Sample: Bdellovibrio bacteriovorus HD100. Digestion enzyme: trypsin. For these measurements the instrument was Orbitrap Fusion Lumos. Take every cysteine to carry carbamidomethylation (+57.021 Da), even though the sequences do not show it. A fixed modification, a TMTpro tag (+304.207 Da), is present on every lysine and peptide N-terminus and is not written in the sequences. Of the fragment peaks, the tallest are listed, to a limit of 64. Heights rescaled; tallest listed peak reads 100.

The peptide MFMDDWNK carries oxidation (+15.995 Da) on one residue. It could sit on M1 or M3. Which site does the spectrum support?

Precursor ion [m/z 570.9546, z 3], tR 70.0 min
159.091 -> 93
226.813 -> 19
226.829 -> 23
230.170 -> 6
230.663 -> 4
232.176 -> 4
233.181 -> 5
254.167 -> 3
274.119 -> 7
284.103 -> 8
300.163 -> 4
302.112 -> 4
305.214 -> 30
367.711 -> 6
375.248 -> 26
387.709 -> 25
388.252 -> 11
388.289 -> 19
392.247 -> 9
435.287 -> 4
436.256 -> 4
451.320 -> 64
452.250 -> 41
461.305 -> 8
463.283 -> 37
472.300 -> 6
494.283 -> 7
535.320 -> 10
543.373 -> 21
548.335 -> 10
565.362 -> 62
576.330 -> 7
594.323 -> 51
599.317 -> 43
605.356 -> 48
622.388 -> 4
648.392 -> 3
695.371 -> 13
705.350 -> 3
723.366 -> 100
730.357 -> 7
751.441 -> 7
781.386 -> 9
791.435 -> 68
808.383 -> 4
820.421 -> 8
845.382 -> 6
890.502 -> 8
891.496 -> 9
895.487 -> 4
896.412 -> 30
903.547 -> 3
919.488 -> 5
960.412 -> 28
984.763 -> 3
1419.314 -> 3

The residue carrying it is M1: M(+15.99)FMDDWNK. The observation of b1 at 452.250 and b2 at 599.317 is consistent with M1 and inconsistent with M3.

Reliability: 0.99
What each peak is:
| m/z | ion |
|---|---|
| 159.09 | imm. W |
| 305.21 | tag ion |
| 367.71 | y3-NH3²⁺ |
| 451.32 | y1 |
| 452.25 | b1 |
| 535.32 | b2-CH4SO |
| 548.34 | y2-NH3 |
| 565.36 | y2 |
| 599.32 | b2 |
| 730.36 | b3 |
| 751.44 | y3 |
| 781.39 | b4-CH4SO |
| 845.38 | b4 |
| 896.41 | b5-CH4SO |
| 960.41 | b5 |